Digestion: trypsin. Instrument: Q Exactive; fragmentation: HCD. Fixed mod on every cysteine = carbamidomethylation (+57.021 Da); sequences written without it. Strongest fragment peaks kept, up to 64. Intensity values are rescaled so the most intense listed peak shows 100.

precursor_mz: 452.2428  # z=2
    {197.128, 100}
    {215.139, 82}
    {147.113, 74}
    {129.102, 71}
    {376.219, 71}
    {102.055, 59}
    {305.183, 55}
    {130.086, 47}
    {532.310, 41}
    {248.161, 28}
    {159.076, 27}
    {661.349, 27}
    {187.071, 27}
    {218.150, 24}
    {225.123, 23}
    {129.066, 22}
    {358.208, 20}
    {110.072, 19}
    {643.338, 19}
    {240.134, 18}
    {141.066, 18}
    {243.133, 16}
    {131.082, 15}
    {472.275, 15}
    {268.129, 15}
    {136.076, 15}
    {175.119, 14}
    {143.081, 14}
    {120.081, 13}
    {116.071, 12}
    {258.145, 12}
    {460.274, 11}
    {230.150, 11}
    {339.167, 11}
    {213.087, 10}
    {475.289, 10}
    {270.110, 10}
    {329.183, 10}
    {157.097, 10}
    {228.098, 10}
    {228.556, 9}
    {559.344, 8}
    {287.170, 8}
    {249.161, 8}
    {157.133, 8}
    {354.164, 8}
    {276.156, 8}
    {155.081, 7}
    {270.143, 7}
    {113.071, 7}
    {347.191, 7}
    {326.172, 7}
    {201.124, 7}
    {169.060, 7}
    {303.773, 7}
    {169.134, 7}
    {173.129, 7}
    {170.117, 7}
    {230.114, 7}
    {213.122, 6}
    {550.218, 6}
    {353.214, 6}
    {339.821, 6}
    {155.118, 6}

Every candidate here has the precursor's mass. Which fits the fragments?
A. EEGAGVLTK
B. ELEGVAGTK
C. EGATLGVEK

ELEGVAGTK, listed as B. Matched b and y ions: 2 for A, 8 for B and 3 for C.

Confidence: 99%
Labelled peaks:
- 215.139: a2+
- 147.113: y1+
- 129.102: y1-H2O+
- 376.219: y4+
- 102.055: a1+
- 305.183: y3+
- 130.086: y1-NH3+
- 532.310: y6+
- 248.161: y2+
- 159.076: int. GT
- 661.349: y7+
- 187.071: int. EG
- 225.123: b2-H2O+
- 129.066: int. AG
- 358.208: y4-H2O+
- 643.338: y7-H2O+
- 141.066: int. GT-H2O
- 243.133: b2+
- 131.082: int. GT-CO
- 258.145: y6-NH3++
- 230.150: y2-H2O+
- 475.289: y5+
- 329.183: int. VAGT
- 157.097: int. GV
- 287.170: y3-H2O+
- 354.164: b3-H2O+
- 169.060: int. EG-H2O
- 230.114: int. AGT